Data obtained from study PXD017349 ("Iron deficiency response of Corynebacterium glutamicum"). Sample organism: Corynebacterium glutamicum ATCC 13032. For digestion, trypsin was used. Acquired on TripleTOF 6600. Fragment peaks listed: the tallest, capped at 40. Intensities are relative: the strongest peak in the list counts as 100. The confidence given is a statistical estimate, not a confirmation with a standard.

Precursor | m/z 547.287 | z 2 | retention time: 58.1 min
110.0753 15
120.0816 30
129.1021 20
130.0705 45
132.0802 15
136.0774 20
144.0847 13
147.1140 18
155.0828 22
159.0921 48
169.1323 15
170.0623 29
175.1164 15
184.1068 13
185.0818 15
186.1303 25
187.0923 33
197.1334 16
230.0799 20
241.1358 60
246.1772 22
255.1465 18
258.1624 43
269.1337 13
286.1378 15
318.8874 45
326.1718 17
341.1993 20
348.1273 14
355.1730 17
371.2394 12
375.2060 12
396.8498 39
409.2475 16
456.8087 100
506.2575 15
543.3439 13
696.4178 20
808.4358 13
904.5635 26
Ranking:
1. WVGIDNYVK - near certain
Mods: none
Molecular formula: C52H76N12O14
Theoretical neutral mass: 1092.5604 Da
Bond coverage: 4 of 8
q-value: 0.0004
From protein: ABC-type transporter, permease components (Cgl2460, Q8NMV4)
Residues: 47-55
Labelled peaks: 129.1021 y1-H2O; 136.0774 immonium Y; 147.1140 y1; 159.0921 immonium W; 246.1772 y2; 258.1624 a2; 409.2475 y3; 506.2575 y4-NH3; 808.4358 y7